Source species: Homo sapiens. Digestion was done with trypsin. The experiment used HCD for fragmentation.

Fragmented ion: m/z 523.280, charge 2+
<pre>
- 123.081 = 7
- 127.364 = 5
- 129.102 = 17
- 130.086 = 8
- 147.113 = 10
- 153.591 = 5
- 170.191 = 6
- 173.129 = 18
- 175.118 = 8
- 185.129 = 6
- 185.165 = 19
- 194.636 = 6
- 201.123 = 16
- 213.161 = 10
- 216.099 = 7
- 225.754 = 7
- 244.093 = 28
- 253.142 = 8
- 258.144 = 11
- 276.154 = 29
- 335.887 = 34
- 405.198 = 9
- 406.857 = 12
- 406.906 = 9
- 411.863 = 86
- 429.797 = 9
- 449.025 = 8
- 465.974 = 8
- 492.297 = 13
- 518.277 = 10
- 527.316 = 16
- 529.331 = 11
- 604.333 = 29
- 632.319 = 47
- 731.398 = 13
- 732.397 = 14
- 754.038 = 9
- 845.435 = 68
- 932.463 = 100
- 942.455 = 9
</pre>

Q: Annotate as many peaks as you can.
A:
147.113: y1 +K
276.154: y2 +E
405.198: y3 +Q(+0.98)
518.277: y4 +L
632.319: y5 +N
731.398: y6 +V
845.435: y7 +N
932.463: y8 +S
201.123: b2 +LS
129.102: y1-H2O
130.086: y1-NH3
258.144: y2-H2O
173.129: a2

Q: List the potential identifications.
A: LSNVNLQ(+0.98)EK
Reliability: 98%

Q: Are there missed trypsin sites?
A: No, none.